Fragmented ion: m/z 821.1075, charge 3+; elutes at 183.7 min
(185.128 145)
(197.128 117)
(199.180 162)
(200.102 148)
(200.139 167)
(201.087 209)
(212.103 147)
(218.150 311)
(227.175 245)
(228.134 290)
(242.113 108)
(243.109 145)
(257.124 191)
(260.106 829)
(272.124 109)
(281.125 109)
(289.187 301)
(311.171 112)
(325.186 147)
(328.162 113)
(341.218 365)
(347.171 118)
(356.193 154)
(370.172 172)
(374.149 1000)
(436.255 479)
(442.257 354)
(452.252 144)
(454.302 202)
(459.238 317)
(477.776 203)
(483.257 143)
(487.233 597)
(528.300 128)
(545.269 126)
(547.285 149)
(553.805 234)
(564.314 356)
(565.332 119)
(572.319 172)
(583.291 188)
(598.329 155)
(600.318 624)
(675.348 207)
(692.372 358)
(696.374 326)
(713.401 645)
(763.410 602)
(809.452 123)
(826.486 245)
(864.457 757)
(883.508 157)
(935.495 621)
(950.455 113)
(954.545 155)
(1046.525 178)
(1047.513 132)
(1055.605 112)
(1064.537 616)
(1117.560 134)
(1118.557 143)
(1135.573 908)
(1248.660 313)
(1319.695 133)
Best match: MQNILIIGATSAIAEATAQQFAAK, 0.99
Molecular formula: C108H181N29O34S
Precursor mass error: -1.6 ppm
Bonds covered: 20 of 23
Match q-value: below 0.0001
Protein match: Oxidoreductase, short-chain dehydrogenase/reductase family (CT0169, Q8KG01)
Position in protein: 1-24
Species: Chlorobaculum tepidum
Stretches of unproven order: M1-Q2, T10-S11, A23-K24
Peak assignments:
185.128 int AI
199.180 int IL-CO
200.102 int AQ
200.139 y2-H2O
201.087 int AE
218.150 y2
227.175 int IL
228.134 int NI
243.109 int QN
257.124 int QQ
260.106 b2
272.124 int AEA
289.187 y3
328.162 int AQQ
341.218 int NIL
347.171 int QFA
356.193 int QNI
374.149 b3
436.255 y4
454.302 int NILI
459.238 a4
487.233 b4
547.285 y5-NH3
564.314 y5
572.319 a5
583.291 b5-NH3
600.318 b5
675.348 y6-NH3
692.372 y6
696.374 b6-NH3
713.401 b6
763.410 y7
809.452 b7-NH3
826.486 b7
864.457 y8
883.508 b8
935.495 y9
954.545 b9
1046.525 y10-H2O
1047.513 y10-NH3
1064.537 y10
1117.560 y11-H2O
1118.557 y11-NH3
1135.573 y11
1248.660 y12
1319.695 y13

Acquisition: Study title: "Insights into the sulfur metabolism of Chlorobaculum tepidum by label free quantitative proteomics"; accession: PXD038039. The biological source of the sample is Chlorobaculum tepidum TLS. Sample details: material: whole cell lysate; time: 20 hours post incubation. Peptides were produced with trypsin as the protease. Fragmented by HCD.